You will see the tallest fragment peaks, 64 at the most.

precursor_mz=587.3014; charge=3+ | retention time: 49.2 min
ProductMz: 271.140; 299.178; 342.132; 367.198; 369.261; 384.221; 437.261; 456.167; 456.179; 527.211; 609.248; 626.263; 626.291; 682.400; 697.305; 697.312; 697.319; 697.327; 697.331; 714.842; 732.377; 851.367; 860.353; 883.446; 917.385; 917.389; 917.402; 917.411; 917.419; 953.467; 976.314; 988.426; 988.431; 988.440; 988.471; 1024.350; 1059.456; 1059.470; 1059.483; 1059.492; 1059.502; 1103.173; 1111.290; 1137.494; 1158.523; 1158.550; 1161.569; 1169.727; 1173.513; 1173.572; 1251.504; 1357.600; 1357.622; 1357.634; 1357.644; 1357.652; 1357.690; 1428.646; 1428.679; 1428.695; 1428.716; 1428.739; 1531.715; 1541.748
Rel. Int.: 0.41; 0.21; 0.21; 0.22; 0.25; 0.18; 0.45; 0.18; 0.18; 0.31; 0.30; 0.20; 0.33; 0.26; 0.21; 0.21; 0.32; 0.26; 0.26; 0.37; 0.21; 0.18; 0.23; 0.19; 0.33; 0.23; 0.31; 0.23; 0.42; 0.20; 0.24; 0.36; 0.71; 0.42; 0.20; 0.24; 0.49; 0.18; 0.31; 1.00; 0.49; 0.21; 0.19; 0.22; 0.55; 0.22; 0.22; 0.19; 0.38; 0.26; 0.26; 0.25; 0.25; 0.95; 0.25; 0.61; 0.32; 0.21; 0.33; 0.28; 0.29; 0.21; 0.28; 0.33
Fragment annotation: 456.17 = b4; 527.21 = b5; 626.29 = b6; 697.31 = b7; 917.40 = b9; 988.44 = b10; 1059.47 = b11; 1158.55 = b12; 1357.63 = b14; 1428.68 = b15; 1541.75 = b16; 609.25 = b6-NH3; 271.14 = int QAA; 342.13 = int PDE; 384.22 = int QAAI
ID: NPDEAVAYGAAVQAAILS
Certainty: 99%
Mods: none | Elemental formula: C77H122N20O27 | Precursor error: +2.0 ppm | Explained intensity: 25% | Protein match: Heat shock cognate 71 kDa protein (HSPA8, P11142) | Species: Homo sapiens | Neutral mass: 1758.882 Da

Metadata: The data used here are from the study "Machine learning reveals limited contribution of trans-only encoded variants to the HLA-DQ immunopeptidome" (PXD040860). The specimen is from Homo sapiens. Sample conditions: run type: fraction series; strain: IHW09090; material: HLA-homozygous B lymphoblastoid cells; medium: RPMI with 15% fetal bovine serum and sodium pyruvate; extract: HLA-DQ-bound peptides (SPVL3 antibody affinity eluate); fraction: RP-HPLC fraction 25. Was there a digestion step? No, the peptides were measured without protease treatment. The instrument was TripleTOF 5600.